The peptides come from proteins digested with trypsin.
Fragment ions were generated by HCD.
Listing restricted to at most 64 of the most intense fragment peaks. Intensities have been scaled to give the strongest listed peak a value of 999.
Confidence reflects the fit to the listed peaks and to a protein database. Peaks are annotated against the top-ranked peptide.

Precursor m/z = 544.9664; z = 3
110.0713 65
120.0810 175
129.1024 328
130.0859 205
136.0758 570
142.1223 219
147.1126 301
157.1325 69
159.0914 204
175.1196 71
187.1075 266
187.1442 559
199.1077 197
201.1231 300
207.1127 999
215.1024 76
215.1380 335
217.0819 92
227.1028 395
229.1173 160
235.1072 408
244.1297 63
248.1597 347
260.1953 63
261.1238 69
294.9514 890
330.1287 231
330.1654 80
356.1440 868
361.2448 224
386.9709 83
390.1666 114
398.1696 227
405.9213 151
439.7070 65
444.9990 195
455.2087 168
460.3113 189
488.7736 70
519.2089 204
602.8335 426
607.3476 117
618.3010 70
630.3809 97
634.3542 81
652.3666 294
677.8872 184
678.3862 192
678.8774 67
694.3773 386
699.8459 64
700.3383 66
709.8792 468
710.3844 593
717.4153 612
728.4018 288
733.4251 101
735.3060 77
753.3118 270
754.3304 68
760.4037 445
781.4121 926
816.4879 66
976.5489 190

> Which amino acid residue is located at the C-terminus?
Lysine, K.

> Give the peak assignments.
147.1126	y1
260.1953	y2
634.3542	y5
733.4251	y6
976.5489	y8
488.7736	y8++
602.8335	y10++
652.3666	y11++
709.8792	y12++
760.4037	y13++
215.1380	b2
330.1654	b3
129.1024	y1-H2O
130.0859	y1-NH3
728.4018	y13-CH4SO++
187.1442	a2
330.1287	int DVD
710.3844	y12++ isotope

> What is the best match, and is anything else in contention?
ITDVDIDKVM(ox)INLK
Estimated confidence: 0.99